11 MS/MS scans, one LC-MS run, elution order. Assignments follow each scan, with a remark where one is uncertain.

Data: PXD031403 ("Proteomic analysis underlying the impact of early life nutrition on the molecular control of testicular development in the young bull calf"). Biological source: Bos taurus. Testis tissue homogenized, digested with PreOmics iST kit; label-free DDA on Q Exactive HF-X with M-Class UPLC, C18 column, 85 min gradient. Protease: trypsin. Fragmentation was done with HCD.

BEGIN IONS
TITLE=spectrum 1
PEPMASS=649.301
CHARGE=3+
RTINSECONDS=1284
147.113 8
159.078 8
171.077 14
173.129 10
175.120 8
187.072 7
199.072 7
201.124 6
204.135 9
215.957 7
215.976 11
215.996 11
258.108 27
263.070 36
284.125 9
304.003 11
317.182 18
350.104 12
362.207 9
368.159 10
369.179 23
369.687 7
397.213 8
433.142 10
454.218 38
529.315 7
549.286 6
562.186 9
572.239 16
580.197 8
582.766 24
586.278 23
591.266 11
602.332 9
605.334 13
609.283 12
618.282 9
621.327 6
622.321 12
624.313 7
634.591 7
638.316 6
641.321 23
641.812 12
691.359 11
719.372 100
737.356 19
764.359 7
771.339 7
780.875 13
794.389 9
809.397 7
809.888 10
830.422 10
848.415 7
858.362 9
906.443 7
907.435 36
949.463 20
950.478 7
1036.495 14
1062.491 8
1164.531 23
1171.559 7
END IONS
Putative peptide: SGP(ox)AGPEGLP(ox)GSP(ox)GP(ox)P(ox)GHP(ox)GK (0.70)
Ion assignments: 147.113 y1 | 204.135 y2 | 317.182 y3 | 624.313 y6 | 737.356 y7 | 369.179 y7 2+ | 794.389 y8 | 907.435 y9 | 454.218 y9 2+ | 1164.531 y12 | 582.766 y12 2+ | 780.875 y16 2+ | 258.108 b3 | 368.159 b5-H2O | 764.359 b9-H2O | 284.125 internal-GPE

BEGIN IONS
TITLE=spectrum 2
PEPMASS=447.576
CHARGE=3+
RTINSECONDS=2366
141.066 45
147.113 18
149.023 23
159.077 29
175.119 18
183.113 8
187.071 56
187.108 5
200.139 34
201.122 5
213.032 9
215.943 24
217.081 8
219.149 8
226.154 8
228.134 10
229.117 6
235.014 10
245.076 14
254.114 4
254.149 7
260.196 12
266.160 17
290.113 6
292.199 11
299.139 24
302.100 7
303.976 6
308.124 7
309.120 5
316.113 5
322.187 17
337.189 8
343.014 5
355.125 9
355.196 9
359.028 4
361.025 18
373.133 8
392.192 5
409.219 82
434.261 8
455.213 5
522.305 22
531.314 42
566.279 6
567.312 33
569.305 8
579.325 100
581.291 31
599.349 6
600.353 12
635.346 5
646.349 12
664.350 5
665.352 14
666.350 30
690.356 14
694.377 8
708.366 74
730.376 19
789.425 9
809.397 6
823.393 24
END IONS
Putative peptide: KPEPELDPSSIK selected as M+1 (0.99)
Elemental formula: C59H98N14O21; Explained intensity: 15%; Order taken from the database: K1-P2, P4-E5
Ion assignments: 147.113 y1 | 260.196 y2 | 434.261 y4 | 531.314 y5 | 266.160 y5 2+ | 226.154 b2 | 355.196 b3 | 581.291 b5 | 694.377 b6 | 809.397 b7 | 337.189 b3-H2O

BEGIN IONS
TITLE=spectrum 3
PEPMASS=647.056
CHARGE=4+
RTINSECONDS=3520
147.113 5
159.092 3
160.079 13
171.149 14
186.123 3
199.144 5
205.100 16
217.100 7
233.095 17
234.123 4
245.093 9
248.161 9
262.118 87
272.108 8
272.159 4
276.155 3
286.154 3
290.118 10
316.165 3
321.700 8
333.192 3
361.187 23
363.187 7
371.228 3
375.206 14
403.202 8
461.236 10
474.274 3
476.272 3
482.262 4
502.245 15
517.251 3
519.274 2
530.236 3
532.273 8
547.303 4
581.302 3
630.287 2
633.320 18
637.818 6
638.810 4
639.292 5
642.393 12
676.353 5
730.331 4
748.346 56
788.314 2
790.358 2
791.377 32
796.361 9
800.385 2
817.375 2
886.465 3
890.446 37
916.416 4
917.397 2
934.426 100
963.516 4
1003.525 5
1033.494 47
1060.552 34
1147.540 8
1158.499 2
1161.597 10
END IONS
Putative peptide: VVSSN(deam)FVDHGPDDESLEDPRLEK (0.55)
Ion assignments: 147.113 y1 | 276.155 y2 | 642.393 y5 | 321.700 y5 2+ | 886.465 y7 | 800.385 y14 2+ | 796.361 y21 3+ | 199.144 b2 | 371.228 y3-H2O | 791.377 y14-H2O 2+ | 171.149 a2

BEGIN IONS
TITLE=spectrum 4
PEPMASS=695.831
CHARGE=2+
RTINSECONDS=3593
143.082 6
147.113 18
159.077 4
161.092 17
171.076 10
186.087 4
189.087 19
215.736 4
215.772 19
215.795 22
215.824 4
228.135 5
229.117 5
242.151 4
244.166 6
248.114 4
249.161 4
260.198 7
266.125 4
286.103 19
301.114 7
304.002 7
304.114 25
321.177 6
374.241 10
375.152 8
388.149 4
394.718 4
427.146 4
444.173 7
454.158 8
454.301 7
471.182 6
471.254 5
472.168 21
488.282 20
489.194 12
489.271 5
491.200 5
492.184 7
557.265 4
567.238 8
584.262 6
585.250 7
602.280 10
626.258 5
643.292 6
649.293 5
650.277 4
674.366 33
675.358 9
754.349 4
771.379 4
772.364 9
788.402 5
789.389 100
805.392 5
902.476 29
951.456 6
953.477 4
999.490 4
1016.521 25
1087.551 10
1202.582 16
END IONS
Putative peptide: TSDANIN(deam)WNNLK (0.85); alternatively TSDANINWN(deam)NLK (0.10)
Localization is not certain.
Elemental formula: C59H91N17O22; Explained intensity: 69%; Order taken from the database: T1-S2
Ion assignments, assuming the first: 147.113 y1 | 260.198 y2 | 374.241 y3 | 488.282 y4 | 674.366 y5 | 789.389 y6 | 902.476 y7 | 1016.521 y8 | 1087.551 y9 | 1202.582 y10 | 189.087 b2 | 304.114 b3 | 375.152 b4 | 489.194 b5 | 602.280 b6 | 471.254 y4-NH3 | 772.364 y6-NH3 | 999.490 y8-NH3 | 171.076 b2-H2O | 286.103 b3-H2O | 471.182 b5-H2O | 472.168 b5-NH3 | 584.262 b6-H2O | 585.250 b6-NH3 | 161.092 a2 | 186.087 internal-AN | 228.135 internal-NI | 229.117 internal-IN(deam) | 301.114 internal-DAN | 388.149 internal-SDAN

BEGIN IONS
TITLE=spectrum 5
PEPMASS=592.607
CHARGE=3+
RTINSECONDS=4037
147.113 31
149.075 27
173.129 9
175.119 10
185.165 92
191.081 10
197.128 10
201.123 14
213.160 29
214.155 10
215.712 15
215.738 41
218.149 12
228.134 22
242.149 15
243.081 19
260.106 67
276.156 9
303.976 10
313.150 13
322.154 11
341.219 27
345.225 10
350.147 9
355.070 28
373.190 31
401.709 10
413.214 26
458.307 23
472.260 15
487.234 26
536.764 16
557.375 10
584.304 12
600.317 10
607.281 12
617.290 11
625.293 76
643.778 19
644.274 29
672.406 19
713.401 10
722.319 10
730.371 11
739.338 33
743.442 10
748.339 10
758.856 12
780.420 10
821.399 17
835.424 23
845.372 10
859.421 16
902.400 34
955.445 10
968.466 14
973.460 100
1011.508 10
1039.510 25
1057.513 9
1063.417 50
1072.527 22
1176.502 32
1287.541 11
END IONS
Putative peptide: MQLVQLC(cam)YN(deam)PDHEK (0.50)
Ion assignments: 147.113 y1 | 276.156 y2 | 413.214 y3 | 625.293 y5 | 313.150 y5 2+ | 1063.417 y8 | 1176.502 y9 | 758.856 y12 2+ | 260.106 b2 | 373.190 b3 | 472.260 b4 | 600.317 b5 | 713.401 b6 | 607.281 y5-H2O | 1287.541 y10-NH3 | 643.778 y10-H2O 2+ | 644.274 y10-NH3 2+ | 243.081 b2-NH3 | 341.219 internal-QLV | 350.147 internal-PDH

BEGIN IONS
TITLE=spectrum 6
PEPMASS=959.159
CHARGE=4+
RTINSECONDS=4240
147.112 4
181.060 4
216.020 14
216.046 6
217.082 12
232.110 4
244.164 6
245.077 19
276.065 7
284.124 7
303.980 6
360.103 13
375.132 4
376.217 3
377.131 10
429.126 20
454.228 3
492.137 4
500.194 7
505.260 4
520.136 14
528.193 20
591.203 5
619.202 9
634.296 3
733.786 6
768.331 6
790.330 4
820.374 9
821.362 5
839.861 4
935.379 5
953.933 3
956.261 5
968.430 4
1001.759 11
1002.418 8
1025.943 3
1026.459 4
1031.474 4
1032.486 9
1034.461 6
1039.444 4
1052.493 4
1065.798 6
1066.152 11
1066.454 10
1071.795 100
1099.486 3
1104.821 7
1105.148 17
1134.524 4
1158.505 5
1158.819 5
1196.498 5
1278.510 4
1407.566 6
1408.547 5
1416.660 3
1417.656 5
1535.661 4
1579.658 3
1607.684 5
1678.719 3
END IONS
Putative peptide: DEDC(cam)VPLGGEC(cam)HEDDINELVKEDEVDGEEETQK selected as M+2 (0.98)
Elemental formula: C154H239N41O69S2; Explained intensity: 57%; Order taken from the database: D1-E2, G8-D15, I16-V20, D23-E24, G27-E28, T31-Q32
Ion assignments: 147.112 y1 | 376.217 y3 | 505.260 y4 | 634.296 y5 | 820.374 y7 | 935.379 y8 | 1034.461 y9 | 1278.510 y11 | 1407.566 y12 | 1535.661 y13 | 768.331 y13 2+ | 1052.493 y18 2+ | 1001.759 y26 3+ | 1039.444 y27 3+ | 1071.795 y28 3+ | 1104.821 y29 3+ | 1196.498 y31 3+ | 245.077 b2 | 360.103 b3 | 520.136 b4 | 619.202 b5 | 1158.505 y20-H2O 2+ | 217.082 a2 | 492.137 a4 | 591.203 a5 | 276.065 internal-DC(cam) | 375.132 internal-DC(cam)V | 454.228 internal-PLGGE | 1105.148 y29 3+ isotope

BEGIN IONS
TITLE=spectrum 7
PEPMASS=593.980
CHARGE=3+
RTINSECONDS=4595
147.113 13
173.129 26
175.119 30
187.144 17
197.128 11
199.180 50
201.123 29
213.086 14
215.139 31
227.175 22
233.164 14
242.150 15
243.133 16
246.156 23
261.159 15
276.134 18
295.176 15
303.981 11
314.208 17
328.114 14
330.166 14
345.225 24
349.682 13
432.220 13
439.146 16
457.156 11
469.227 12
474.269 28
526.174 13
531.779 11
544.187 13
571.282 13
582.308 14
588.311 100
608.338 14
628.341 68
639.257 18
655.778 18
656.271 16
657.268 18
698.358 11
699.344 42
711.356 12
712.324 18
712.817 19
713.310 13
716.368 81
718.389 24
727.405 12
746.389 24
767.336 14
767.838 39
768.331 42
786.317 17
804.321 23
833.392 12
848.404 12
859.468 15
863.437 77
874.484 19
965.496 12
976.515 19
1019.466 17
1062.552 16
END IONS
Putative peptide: PSRYITPDELANLYK (0.45)
Ion assignments: 147.113 y1 | 608.338 y5 | 965.496 y8 | 1062.552 y9 | 531.779 y9 2+ | 582.308 y10 2+ | 718.389 b6 | 588.311 precursor-NH3 3+

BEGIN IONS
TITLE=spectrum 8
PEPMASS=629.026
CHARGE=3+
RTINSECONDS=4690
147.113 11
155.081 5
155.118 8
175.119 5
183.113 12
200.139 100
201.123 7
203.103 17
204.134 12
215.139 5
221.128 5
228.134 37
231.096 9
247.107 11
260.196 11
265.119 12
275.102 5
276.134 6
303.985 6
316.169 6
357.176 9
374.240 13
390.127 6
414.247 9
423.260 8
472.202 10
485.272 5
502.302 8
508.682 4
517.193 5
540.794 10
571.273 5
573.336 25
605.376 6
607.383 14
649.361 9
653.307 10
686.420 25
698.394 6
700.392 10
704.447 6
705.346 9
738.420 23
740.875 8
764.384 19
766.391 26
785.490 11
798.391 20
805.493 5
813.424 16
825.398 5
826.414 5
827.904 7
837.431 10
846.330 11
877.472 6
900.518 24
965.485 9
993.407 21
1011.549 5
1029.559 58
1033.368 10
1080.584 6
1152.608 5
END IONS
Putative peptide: GHLLLAVTPGLN(deam)GQVPAAR (0.85)
Elemental formula: C84H141N25O24; Explained intensity: 9%; Order taken from the database: G1-A6, P9-L11, G13-V15, P16-A18
Ion assignments: 175.119 y1 | 414.247 y4 | 698.394 y7 | 813.424 y8 | 1080.584 y11 | 540.794 y11 2+ | 605.376 b6 | 704.447 b7 | 805.493 b8

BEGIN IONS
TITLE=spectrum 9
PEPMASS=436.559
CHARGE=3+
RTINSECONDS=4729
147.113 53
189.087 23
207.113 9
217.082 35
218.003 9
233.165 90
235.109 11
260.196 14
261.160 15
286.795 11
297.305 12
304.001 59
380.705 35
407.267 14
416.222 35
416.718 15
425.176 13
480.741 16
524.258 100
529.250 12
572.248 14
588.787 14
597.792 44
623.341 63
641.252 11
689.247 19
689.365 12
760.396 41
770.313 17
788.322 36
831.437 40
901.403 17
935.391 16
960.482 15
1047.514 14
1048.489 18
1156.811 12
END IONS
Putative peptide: LFSEAHSEFLK (0.99)
Elemental formula: C61H90N14O18; Explained intensity: 74%; Order taken from the database: S7-E8
Ion assignments: 147.113 y1 | 260.196 y2 | 407.267 y3 | 623.341 y5 | 760.396 y6 | 380.705 y6 2+ | 831.437 y7 | 416.222 y7 2+ | 960.482 y8 | 480.741 y8 2+ | 1047.514 y9 | 524.258 y9 2+ | 597.792 y10 2+ | 261.160 b2 | 901.403 b8 | 1048.489 b9 | 588.787 y10-H2O 2+ | 233.165 a2 | 189.087 internal-SE-CO | 207.113 internal-FS-CO | 217.082 internal-SE | 235.109 internal-FS | 425.176 internal-SEAH

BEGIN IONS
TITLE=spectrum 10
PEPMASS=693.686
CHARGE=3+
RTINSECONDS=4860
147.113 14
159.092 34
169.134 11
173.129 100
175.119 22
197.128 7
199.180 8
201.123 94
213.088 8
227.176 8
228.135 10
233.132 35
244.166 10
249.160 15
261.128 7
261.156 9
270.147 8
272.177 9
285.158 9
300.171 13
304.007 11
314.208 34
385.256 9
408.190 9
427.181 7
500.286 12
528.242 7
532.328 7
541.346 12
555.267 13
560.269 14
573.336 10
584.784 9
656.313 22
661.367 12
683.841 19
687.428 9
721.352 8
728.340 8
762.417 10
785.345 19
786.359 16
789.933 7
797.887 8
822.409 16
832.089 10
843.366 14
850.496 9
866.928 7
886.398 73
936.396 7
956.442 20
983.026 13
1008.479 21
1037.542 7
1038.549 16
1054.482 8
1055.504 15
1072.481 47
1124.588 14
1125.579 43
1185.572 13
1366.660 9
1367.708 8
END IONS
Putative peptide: SLGNIIDPDVVIN(deam)GGQDHSK (0.85)
Elemental formula: C88H143N25O33; Explained intensity: 29%; Order taken from the database: S1-L2, G3-I5, I6-D7, P8-V10, G14-S19
Ion assignments: 147.113 y1 | 728.340 y7 | 843.366 y8 | 956.442 y9 | 1055.504 y10 | 1366.660 y13 | 683.841 y13 2+ | 797.887 y15 2+ | 201.123 b2 | 173.129 a2 | 285.158 internal-LGN | 427.181 internal-DPDV

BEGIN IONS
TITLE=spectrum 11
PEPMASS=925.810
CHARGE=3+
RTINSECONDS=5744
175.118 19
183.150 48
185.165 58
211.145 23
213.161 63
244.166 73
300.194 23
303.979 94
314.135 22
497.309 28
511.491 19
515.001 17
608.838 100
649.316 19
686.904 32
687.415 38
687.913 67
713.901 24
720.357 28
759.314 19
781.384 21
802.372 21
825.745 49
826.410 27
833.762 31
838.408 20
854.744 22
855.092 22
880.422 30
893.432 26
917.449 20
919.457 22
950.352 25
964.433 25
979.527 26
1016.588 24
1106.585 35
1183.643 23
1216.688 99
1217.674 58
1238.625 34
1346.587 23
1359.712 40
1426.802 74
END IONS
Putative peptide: VLSPESLSC(cam)M(ox)EVPIPLSDGHLPGVPK selected as M+1 (0.45); alternatively VLSP(ox)ESLSC(cam)MEVPIPLSDGHLPGVPK selected as M+1 (0.10)
Localization is not certain.
Ion assignments, assuming the first: 244.166 y2 | 497.309 y5 | 1216.688 y12 | 608.838 y12 2+ | 1426.802 y14 | 713.901 y14 2+ | 825.745 y23 3+ | 213.161 b2 | 300.194 b3 | 185.165 a2 | 919.457 precursor-H2O 3+ | 314.135 internal-SPE